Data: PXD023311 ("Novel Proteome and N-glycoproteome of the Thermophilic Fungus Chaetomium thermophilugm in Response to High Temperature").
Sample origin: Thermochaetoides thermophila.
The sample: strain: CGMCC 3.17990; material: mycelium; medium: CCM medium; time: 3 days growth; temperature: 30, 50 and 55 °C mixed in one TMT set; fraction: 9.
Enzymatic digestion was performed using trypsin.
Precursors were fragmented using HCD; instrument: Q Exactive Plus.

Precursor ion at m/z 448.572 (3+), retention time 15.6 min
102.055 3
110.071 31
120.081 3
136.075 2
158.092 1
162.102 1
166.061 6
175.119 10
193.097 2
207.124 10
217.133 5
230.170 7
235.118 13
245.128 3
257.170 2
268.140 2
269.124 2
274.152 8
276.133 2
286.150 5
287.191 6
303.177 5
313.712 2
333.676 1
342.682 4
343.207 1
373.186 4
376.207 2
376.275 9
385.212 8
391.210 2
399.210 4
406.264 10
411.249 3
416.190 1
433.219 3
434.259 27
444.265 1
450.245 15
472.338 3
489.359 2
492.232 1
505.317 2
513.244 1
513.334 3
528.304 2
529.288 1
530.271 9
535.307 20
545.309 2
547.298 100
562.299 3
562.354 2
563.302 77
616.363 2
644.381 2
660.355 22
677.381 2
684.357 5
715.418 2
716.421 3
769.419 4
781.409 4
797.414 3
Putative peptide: (tmt)-GFEPHPFQR [99%]
PTMs: a TMT 6/10/11-plex tag on the N-terminus
Chemical formula: C60[13C]4H91N16[15N]O15
Intensity explained: 84%
Bonds covered: 8 of 8
Protein: Uncharacterized protein (CTHT_0062700, G0SE71)
Position in protein: 41-49
Species: Chaetomium thermophilum
Measured neutral mass: 1342.694 Da
Order taken from the database: none
Peak identities: y(4) 547.298 | b(3) 563.302 | imm(H) 110.071 | b(2) 434.259 | b(4) 660.355 | a(3) 535.307 | y(3) 450.245 | internal-PH 235.118 | a(2) 406.264 | y(1) 175.119 | internal-PH-CO 207.124 | y(4)-NH3 530.271 | y(4)++ 274.152 | intact tag 230.170 | b(1) 287.191 | y(2)-NH3 286.150 | internal-PF-CO 217.133 | y(5) 684.357 | y(2) 303.177 | a(5) 769.419 | internal-PFQ 373.186 | y(6) 781.409 | y(5)++ 342.682 | b(5)++ 399.210 | internal-PF 245.128 | b(5) 797.414 | imm(F) 120.081 | y(3)-NH3 433.219 | imm(E) 102.055 | internal-FQ 276.133 | y(6)++ 391.210 | y(4)-H2O 529.288 | y(1)-NH3 158.092